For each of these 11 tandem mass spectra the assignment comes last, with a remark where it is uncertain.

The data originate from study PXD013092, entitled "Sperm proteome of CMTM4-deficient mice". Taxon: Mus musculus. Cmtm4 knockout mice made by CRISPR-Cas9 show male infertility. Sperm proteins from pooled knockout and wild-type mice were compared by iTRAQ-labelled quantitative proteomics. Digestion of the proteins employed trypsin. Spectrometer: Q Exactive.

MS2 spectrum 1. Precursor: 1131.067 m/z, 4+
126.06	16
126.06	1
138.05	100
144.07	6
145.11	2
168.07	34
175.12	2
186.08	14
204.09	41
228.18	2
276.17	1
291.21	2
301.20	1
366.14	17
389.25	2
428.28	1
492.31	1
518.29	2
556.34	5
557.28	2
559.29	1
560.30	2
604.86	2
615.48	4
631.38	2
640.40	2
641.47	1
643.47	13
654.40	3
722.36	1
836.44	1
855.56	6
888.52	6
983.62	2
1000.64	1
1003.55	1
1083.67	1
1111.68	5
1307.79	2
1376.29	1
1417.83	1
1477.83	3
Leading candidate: [+144.1021]-LLK[+144.1021]PDQQPVILTNDSAVLEITR, glycosylated (about 1769 Da of glycan, composition uncertain), taking the precursor as the M+1 isotope peak - good
Assigned peaks:
126.06	16	?
126.06	1	?
138.05	100	HexNAc fragment
144.07	6	HexNAc fragment
145.11	2	whole tag
168.07	34	HexNAc-2H2O
175.12	2	y1
186.08	14	HexNAc-H2O
204.09	41	HexNAc
228.18	2	?
276.17	1	y2
291.21	2	?
301.20	1	?
366.14	17	HexHexNAc
389.25	2	y3
428.28	1	b5^2
492.31	1	b6^2
518.29	2	y4
556.34	5	b7^2
557.28	2	?
559.29	1	y10^2
560.30	2	?
604.86	2	b8^2
615.48	4	a3
631.38	2	y5
640.40	2	?
641.47	1	?
643.47	13	b3
654.40	3	b9^2
722.36	1	?
836.44	1	?
855.56	6	b5
888.52	6	y8
983.62	2	b6
1000.64	1	?
1003.55	1	y9
1083.67	1	a7
1111.68	5	b7
1307.79	2	b9
1376.29	1	Y0^2
1417.83	1	?
1477.83	3	Y1^2

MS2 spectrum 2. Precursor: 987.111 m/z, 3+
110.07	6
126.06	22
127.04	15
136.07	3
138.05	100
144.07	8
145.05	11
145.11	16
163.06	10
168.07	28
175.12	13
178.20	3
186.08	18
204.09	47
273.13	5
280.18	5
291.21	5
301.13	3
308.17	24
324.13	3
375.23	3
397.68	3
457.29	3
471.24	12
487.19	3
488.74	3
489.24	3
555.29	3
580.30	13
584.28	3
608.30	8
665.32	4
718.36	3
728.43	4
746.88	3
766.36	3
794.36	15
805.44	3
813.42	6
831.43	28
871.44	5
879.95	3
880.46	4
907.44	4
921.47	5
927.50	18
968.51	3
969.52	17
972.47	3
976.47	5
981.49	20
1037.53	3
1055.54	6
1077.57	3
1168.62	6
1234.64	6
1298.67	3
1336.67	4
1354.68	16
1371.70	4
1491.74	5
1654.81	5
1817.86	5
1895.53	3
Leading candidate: [+144.1021]-YYHGELSYLNVTR carrying about 1200 Da of N-glycan of unsettled composition - good
Assigned peaks:
110.07	6	immonium H
126.06	22	?
127.04	15	?
136.07	3	immonium Y
138.05	100	HexNAc fragment
144.07	8	HexNAc fragment
145.05	11	?
145.11	16	whole tag
163.06	10	?
168.07	28	HexNAc-2H2O
175.12	13	y1
178.20	3	?
186.08	18	HexNAc-H2O
204.09	47	HexNAc
273.13	5	int YH-CO
280.18	5	a1
291.21	5	?
301.13	3	int YH
308.17	24	b1
324.13	3	int HGE
375.23	3	y3
397.68	3	b5^2
457.29	3	?
471.24	12	b2
487.19	3	?
488.74	3	b7-H2O^2
489.24	3	b7-H2O^2 isotope
555.29	3	?
580.30	13	a3
584.28	3	?
608.30	8	b3
665.32	4	b4
718.36	3	?
728.43	4	?
746.88	3	?
766.36	3	a5
794.36	15	b5
805.44	3	?
813.42	6	?
831.43	28	?
871.44	5	?
879.95	3	Y0^2
880.46	4	Y0^2 isotope
907.44	4	b6
921.47	5	?
927.50	18	?
968.51	3	?
969.52	17	?
972.47	3	?
976.47	5	b7-H2O
981.49	20	Y1^2
1037.53	3	?
1055.54	6	?
1077.57	3	y9-NH3
1168.62	6	?
1234.64	6	?
1298.67	3	?
1336.67	4	?
1354.68	16	?
1371.70	4	?
1491.74	5	?
1654.81	5	?
1817.86	5	?
1895.53	3	?

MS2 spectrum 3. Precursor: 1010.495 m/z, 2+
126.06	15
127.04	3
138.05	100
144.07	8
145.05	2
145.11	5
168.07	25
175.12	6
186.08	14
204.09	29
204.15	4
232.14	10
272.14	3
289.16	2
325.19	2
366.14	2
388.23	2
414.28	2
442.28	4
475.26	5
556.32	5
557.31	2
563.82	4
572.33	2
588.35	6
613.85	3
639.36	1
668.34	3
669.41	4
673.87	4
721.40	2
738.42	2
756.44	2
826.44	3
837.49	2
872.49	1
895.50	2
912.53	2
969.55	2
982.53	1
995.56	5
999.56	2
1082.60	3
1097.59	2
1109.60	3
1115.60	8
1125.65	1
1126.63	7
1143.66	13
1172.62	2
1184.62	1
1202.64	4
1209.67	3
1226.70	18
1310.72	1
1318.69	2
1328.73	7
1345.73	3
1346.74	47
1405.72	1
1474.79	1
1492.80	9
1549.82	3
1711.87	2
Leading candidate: [+144.1021]-SPLN[+876.3223]LSVNR - good
Bond coverage: 7 of 8
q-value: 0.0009
Assigned peaks:
126.06	15	?
127.04	3	?
138.05	100	HexNAc fragment
144.07	8	HexNAc fragment
145.05	2	?
145.11	5	whole tag
168.07	25	HexNAc-2H2O
175.12	6	y1
186.08	14	HexNAc-H2O
204.09	29	HexNAc
204.15	4	a1
232.14	10	b1
272.14	3	y2-NH3
289.16	2	y2
325.19	2	int PLN
366.14	2	HexHexNAc
388.23	2	y3
414.28	2	a3
442.28	4	b3
475.26	5	y4
556.32	5	b4
557.31	2	?
563.82	4	?
572.33	2	Y0^2
588.35	6	y5
613.85	3	?
639.36	1	?
668.34	3	?
669.41	4	b5
673.87	4	Y1^2
721.40	2	?
738.42	2	b6-H2O
756.44	2	b6
826.44	3	?
837.49	2	b7-H2O
872.49	1	?
895.50	2	y8-NH3
912.53	2	y8
969.55	2	b8
982.53	1	?
995.56	5	?
999.56	2	?
1082.60	3	?
1097.59	2	?
1109.60	3	?
1115.60	8	?
1125.65	1	?
1126.63	7	?
1143.66	13	Y0
1172.62	2	?
1184.62	1	?
1202.64	4	?
1209.67	3	?
1226.70	18	?
1310.72	1	?
1318.69	2	?
1328.73	7	?
1345.73	3	?
1346.74	47	Y1
1405.72	1	?
1474.79	1	?
1492.80	9	Y1+Fuc
1549.82	3	Y2
1711.87	2	Y3

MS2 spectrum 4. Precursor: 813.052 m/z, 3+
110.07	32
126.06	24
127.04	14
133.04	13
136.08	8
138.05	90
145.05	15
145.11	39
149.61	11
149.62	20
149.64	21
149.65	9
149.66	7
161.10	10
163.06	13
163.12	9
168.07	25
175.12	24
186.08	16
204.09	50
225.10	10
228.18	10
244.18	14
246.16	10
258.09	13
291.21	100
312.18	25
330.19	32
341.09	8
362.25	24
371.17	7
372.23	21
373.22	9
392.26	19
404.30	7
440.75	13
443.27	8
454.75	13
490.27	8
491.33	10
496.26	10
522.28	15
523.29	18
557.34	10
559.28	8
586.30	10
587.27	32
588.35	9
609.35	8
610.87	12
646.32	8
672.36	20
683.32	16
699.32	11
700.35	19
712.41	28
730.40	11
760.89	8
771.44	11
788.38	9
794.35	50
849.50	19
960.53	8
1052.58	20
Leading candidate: [+144.1021]-VQPFN[+1216.4229]VTK[+144.1021] - good
Bond coverage: 5 of 7
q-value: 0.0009
Assigned peaks:
110.07	32	?
126.06	24	?
127.04	14	?
133.04	13	?
136.08	8	?
138.05	90	HexNAc fragment
145.05	15	?
145.11	39	whole tag
149.61	11	?
149.62	20	?
149.64	21	?
149.65	9	?
149.66	7	?
161.10	10	?
163.06	13	?
163.12	9	?
168.07	25	HexNAc-2H2O
175.12	24	?
186.08	16	HexNAc-H2O
204.09	50	HexNAc
225.10	10	?
228.18	10	?
244.18	14	b1
246.16	10	?
258.09	13	?
291.21	100	y1
312.18	25	?
330.19	32	?
341.09	8	?
362.25	24	?
371.17	7	?
372.23	21	b2
373.22	9	?
392.26	19	y2
404.30	7	?
440.75	13	?
443.27	8	?
454.75	13	?
490.27	8	?
491.33	10	y3
496.26	10	?
522.28	15	?
523.29	18	?
557.34	10	?
559.28	8	?
586.30	10	?
587.27	32	?
588.35	9	y4-NH3
609.35	8	?
610.87	12	Y0^2
646.32	8	?
672.36	20	?
683.32	16	?
699.32	11	?
700.35	19	?
712.41	28	Y1^2
730.40	11	b5
760.89	8	?
771.44	11	?
788.38	9	?
794.35	50	?
849.50	19	y6
960.53	8	y7-NH3
1052.58	20	?

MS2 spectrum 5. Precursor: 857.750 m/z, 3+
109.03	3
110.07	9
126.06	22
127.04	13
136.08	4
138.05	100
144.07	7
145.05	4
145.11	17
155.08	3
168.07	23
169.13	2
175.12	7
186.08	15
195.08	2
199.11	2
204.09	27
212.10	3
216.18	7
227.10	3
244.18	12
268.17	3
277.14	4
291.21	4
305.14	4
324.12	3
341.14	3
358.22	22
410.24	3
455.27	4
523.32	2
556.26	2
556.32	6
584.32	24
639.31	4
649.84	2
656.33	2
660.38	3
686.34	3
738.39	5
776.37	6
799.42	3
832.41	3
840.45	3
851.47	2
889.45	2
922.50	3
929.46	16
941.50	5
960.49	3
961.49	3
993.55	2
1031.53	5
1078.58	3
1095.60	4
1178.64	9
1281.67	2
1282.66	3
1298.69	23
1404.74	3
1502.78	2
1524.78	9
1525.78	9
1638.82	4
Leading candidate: no confident match

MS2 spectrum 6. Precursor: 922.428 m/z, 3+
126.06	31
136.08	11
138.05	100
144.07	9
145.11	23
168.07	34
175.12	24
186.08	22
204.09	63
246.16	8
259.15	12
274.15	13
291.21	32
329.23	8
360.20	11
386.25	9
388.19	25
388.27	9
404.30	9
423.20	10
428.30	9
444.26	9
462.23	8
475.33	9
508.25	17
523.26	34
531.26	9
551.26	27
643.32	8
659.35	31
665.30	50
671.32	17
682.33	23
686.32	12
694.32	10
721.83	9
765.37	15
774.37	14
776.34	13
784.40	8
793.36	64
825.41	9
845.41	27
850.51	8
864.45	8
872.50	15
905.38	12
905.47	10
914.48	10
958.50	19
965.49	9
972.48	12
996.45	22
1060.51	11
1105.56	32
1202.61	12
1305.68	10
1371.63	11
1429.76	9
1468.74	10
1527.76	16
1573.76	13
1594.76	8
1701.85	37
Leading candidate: not identified

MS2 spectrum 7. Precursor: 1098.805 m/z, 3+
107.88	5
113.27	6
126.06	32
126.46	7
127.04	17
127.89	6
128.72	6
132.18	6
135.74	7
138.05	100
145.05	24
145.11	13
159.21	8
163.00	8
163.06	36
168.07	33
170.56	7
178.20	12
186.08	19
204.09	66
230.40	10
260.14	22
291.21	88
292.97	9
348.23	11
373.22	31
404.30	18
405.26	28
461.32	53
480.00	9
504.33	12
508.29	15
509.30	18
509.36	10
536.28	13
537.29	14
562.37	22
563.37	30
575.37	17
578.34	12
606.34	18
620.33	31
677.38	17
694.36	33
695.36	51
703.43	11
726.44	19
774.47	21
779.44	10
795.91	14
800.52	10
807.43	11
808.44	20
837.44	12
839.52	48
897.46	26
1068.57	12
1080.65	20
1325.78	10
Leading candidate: [+144.1021]-N[+1702.5813]YTYMAQAVNK[+144.1021] at M+1 - good
Bond coverage: 7 of 10
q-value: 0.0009
Assigned peaks:
107.88	5	?
113.27	6	?
126.06	32	?
126.46	7	?
127.04	17	?
127.89	6	?
128.72	6	?
132.18	6	?
135.74	7	?
138.05	100	HexNAc fragment
145.05	24	?
145.11	13	?
159.21	8	?
163.00	8	?
163.06	36	?
168.07	33	HexNAc-2H2O
170.56	7	?
178.20	12	?
186.08	19	HexNAc-H2O
204.09	66	HexNAc
230.40	10	?
260.14	22	?
291.21	88	y1
292.97	9	?
348.23	11	?
373.22	31	?
404.30	18	?
405.26	28	y2
461.32	53	?
480.00	9	?
504.33	12	y3
508.29	15	?
509.30	18	?
509.36	10	?
536.28	13	?
537.29	14	?
562.37	22	?
563.37	30	?
575.37	17	y4
578.34	12	?
606.34	18	?
620.33	31	?
677.38	17	?
694.36	33	?
695.36	51	?
703.43	11	y5
726.44	19	?
774.47	21	y6
779.44	10	?
795.91	14	Y0^2
800.52	10	?
807.43	11	?
808.44	20	?
837.44	12	?
839.52	48	?
897.46	26	Y1^2
1068.57	12	y8
1080.65	20	?
1325.78	10	?

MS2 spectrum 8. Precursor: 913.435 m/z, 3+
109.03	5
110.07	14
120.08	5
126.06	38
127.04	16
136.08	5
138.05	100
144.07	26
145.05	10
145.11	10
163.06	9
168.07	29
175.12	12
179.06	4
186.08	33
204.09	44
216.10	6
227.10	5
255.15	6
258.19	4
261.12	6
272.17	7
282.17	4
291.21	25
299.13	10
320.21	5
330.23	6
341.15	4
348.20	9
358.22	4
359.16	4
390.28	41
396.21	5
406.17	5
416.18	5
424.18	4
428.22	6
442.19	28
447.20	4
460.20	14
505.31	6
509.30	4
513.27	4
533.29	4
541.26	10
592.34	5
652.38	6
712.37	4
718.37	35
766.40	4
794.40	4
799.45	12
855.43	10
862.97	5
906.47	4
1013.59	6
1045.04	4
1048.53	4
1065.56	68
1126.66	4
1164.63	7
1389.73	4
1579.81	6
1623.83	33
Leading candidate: unidentified

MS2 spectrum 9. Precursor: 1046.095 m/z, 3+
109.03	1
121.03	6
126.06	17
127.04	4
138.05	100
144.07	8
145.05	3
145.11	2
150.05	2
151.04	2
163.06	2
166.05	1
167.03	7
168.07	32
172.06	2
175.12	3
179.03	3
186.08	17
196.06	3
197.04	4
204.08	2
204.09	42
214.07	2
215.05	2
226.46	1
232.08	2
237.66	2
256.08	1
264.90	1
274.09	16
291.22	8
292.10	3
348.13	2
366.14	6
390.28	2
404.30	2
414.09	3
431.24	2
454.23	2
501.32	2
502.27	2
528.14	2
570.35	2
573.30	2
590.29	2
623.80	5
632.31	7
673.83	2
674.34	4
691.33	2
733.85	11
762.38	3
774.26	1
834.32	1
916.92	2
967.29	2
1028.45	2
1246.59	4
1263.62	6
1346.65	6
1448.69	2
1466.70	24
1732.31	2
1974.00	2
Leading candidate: [+144.1021]-GWN[+1872.6505]ATHMFR - good
Bond coverage: 4 of 8
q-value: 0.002
Assigned peaks:
109.03	1	?
121.03	6	?
126.06	17	?
127.04	4	?
138.05	100	HexNAc fragment
144.07	8	HexNAc fragment
145.05	3	?
145.11	2	whole tag
150.05	2	?
151.04	2	?
163.06	2	?
166.05	1	?
167.03	7	?
168.07	32	HexNAc-2H2O
172.06	2	?
175.12	3	y1
179.03	3	?
186.08	17	HexNAc-H2O
196.06	3	?
197.04	4	?
204.08	2	?
204.09	42	HexNAc
214.07	2	?
215.05	2	?
226.46	1	?
232.08	2	?
237.66	2	?
256.08	1	?
264.90	1	?
274.09	16	NeuAc-H2O
291.22	8	?
292.10	3	NeuAc
348.13	2	?
366.14	6	HexHexNAc
390.28	2	?
404.30	2	?
414.09	3	?
431.24	2	?
454.23	2	?
501.32	2	?
502.27	2	?
528.14	2	?
570.35	2	?
573.30	2	b4
590.29	2	y4
623.80	5	?
632.31	7	Y0^2
673.83	2	?
674.34	4	b5
691.33	2	y5
733.85	11	Y1^2
762.38	3	y6
774.26	1	?
834.32	1	?
916.92	2	?
967.29	2	?
1028.45	2	?
1246.59	4	?
1263.62	6	Y0
1346.65	6	?
1448.69	2	?
1466.70	24	Y1
1732.31	2	?
1974.00	2	?

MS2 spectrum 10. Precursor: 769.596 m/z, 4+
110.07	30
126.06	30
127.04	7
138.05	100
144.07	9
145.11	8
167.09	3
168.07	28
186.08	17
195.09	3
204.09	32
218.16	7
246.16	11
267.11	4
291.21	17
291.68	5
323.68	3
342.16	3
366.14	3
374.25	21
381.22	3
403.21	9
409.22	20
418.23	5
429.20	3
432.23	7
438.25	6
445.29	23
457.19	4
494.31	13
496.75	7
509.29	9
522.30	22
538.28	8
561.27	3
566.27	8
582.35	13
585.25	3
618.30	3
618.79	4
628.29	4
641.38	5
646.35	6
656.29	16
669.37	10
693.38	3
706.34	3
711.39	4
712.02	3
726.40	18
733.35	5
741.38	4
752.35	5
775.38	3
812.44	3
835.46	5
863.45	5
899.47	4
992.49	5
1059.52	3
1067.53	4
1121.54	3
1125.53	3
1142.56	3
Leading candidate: no confident match

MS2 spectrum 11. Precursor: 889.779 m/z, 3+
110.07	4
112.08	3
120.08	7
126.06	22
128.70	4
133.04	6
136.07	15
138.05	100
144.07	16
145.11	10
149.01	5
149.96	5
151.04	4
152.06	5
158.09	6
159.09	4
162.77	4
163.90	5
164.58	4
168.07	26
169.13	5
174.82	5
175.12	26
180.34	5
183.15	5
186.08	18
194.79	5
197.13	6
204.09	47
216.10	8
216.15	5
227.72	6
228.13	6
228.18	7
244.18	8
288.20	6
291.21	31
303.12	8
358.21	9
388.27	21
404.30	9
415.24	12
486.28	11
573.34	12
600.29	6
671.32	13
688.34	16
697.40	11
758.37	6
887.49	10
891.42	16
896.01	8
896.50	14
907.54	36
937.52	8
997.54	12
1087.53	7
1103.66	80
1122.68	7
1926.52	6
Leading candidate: [+144.1021]-VGNASDPVPIFVYIR carrying about 876 Da of N-glycan of unsettled composition - good
Assigned peaks:
110.07	4	?
112.08	3	?
120.08	7	immonium F
126.06	22	?
128.70	4	?
133.04	6	?
136.07	15	immonium Y
138.05	100	HexNAc fragment
144.07	16	HexNAc fragment
145.11	10	whole tag
149.01	5	?
149.96	5	?
151.04	4	?
152.06	5	?
158.09	6	y1-NH3
159.09	4	?
162.77	4	?
163.90	5	?
164.58	4	?
168.07	26	HexNAc-2H2O
169.13	5	int PV-CO
174.82	5	?
175.12	26	y1
180.34	5	?
183.15	5	?
186.08	18	HexNAc-H2O
194.79	5	?
197.13	6	int PV
204.09	47	HexNAc
216.10	8	?
216.15	5	?
227.72	6	?
228.13	6	?
228.18	7	?
244.18	8	b1
288.20	6	y2
291.21	31	?
303.12	8	?
358.21	9	int PIF
388.27	21	?
404.30	9	?
415.24	12	b3
486.28	11	b4
573.34	12	?
600.29	6	?
671.32	13	b6-NH3
688.34	16	b6
697.40	11	y5
758.37	6	?
887.49	10	?
891.42	16	?
896.01	8	Y0^2
896.50	14	Y0^2 isotope
907.54	36	y7
937.52	8	?
997.54	12	Y1^2
1087.53	7	?
1103.66	80	y9
1122.68	7	?
1926.52	6	?